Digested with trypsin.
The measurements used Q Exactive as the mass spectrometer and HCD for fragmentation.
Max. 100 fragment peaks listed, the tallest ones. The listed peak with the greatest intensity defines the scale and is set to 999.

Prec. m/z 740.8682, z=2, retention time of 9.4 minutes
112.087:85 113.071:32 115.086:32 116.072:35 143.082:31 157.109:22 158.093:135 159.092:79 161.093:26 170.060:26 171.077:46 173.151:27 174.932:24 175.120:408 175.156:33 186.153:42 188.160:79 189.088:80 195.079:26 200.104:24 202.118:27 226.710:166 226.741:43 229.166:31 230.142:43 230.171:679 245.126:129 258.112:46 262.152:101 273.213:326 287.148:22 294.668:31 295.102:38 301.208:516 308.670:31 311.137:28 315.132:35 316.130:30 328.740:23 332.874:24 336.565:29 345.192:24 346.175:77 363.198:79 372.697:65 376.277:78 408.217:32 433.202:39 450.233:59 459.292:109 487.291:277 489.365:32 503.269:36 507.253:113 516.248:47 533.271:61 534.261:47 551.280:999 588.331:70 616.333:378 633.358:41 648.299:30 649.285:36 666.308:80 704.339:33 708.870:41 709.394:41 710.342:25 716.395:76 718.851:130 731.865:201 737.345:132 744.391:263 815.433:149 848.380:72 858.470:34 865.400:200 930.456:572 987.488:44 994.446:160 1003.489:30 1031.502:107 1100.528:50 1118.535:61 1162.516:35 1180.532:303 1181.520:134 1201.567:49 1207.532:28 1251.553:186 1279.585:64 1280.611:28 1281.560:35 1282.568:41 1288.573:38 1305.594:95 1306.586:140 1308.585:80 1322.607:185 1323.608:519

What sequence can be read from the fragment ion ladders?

Since the precursor at m/z 740.8682 has charge 2+, its neutral mass is 1479.722 Da.

The y series is read from the C-terminus and starts from water plus a proton (19.018):
y1 175.120: +156.102 = R
y2 262.152: +87.032 = S
y3 363.198: +101.046 = T
y4 450.233: +87.035 = S
y5 551.280: +101.047 = T
y6 666.308: +115.028 = D
y7 737.345: +71.037 = A
y8 865.400: +128.055 = Q
y9 994.446: +129.046 = E
y10 1180.532: +186.086 = W
Gap from the last y ion to MH+: 300.20 = A with the terminal +229.16

b series, reading in from the N-terminus, initial value a proton (1.007):
b1 301.208: +300.201 = A with the terminal +229.16
b2 487.291: +186.083 = W
b3 616.333: +129.042 = E
b4 744.391: +128.058 = Q
b5 815.433: +71.042 = A
b6 930.456: +115.023 = D
b7 1031.502: +101.046 = T
b8 1118.535: +87.033 = S
MH+ - H2O - last b ion: 344.18 = a gap that this step does not resolve

Matched peptide: [+229.1629]-AWEQADTSTSR. Calculated mass: 1479.716 Da.

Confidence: 90%
Identified fragments: 175.120 y1+, 262.152 y2+, 363.198 y3+, 450.233 y4+, 551.280 y5+, 666.308 y6+, 737.345 y7+, 865.400 y8+, 433.202 y8++, 994.446 y9+, 1180.532 y10+, 301.208 b1+, 487.291 b2+, 616.333 b3+, 744.391 b4+, 815.433 b5+, 930.456 b6+, 1031.502 b7+, 1118.535 b8+, 157.109 y1-H2O+, 158.093 y1-NH3+, 245.126 y2-NH3+, 345.192 y3-H2O+, 346.175 y3-NH3+, 533.271 y5-H2O+, 648.299 y6-H2O+, 649.285 y6-NH3+, 848.380 y8-NH3+, 1162.516 y10-H2O+, 1100.528 b8-H2O+, 1201.567 b9-H2O+, 273.213 a1+, 459.292 a2+, 588.331 a3+, 716.395 a4+, 731.865 precursor-H2O++, 161.093 int. TS-CO, 171.077 int. TS-H2O, 189.088 int. TS, 200.104 int. QA, 258.112 int. EQ, 315.132 int. QAD, 316.130 int. WE, 112.087 imm. R-NH3, 159.092 imm. W, 230.171 cleaved tag, 1181.520 y10+ iso1